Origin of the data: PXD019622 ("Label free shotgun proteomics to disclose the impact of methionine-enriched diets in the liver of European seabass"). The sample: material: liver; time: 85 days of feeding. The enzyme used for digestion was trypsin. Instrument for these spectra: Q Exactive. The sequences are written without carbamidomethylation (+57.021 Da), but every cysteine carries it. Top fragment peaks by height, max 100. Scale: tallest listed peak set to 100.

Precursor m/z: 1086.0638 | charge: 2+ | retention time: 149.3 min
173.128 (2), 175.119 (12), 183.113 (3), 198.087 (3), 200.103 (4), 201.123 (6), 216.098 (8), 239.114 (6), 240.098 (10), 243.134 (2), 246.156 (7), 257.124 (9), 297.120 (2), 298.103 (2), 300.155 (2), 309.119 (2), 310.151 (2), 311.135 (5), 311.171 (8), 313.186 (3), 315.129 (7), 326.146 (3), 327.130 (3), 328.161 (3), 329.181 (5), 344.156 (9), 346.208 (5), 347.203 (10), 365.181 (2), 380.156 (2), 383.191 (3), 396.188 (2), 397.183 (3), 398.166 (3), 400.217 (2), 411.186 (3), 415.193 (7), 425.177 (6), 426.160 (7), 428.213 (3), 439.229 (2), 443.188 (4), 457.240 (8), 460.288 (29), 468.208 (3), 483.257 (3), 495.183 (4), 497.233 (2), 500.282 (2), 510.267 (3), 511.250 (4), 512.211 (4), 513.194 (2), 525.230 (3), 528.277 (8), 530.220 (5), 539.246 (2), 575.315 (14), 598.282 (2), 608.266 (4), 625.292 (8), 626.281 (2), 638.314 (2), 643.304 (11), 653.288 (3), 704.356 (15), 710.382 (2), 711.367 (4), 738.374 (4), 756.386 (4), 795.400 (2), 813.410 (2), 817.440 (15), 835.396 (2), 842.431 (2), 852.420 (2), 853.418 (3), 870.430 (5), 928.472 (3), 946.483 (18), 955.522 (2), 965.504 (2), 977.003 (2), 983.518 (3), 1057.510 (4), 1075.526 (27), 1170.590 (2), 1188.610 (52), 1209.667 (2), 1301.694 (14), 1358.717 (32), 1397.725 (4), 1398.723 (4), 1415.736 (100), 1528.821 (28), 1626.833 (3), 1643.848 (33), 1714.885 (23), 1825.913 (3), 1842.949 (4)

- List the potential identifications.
  LSQQADLGGILEEIEDLTAR
Est. probability: 99%

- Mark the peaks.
  173.128	a2
175.119	y1
183.113	b2-H2O
198.087	internal SQ-H2O
200.103	internal QA
201.123	b2
216.098	internal SQ
243.134	internal LE
246.156	y2
257.124	internal QQ
300.155	internal ADL
311.171	b3-H2O
315.129	internal QAD
326.146	internal SQQ-H2O
328.161	internal QQA
329.181	b3
344.156	internal SQQ
347.203	y3
415.193	internal SQQA
428.213	internal QADL
439.229	b4-H2O
443.188	internal QQAD
457.240	b4
460.288	y4
500.282	a5
510.267	b5-H2O
511.250	b5-NH3
528.277	b5
575.315	y5
625.292	b6-H2O
626.281	b6-NH3
643.304	b6
704.356	y6
738.374	b7-H2O
756.386	b7
795.400	b8-H2O
813.410	b8
817.440	y7
842.431	a9
852.420	b9-H2O
870.430	b9
928.472	y8-H2O
946.483	y8
955.522	a10
965.504	b10-H2O
977.003	y18-H2O 2+
983.518	b10
1057.510	y9-H2O
1075.526	y9
1170.590	y10-H2O
1188.610	y10
1301.694	y11
1358.717	y12
1397.725	y13-H2O
1398.723	y13-H2O isotope
1415.736	y13
1528.821	y14
1626.833	y15-NH3
1643.848	y15
1714.885	y16
1825.913	y17-NH3
1842.949	y17

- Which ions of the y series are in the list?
  y1, y2, y3, y4, y5, y6, y7, y8, y9, y10, y11, y12, y13, y14, y15, y16 and y17.

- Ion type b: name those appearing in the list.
  b2, b3, b4, b5, b6, b7, b8, b9 and b10.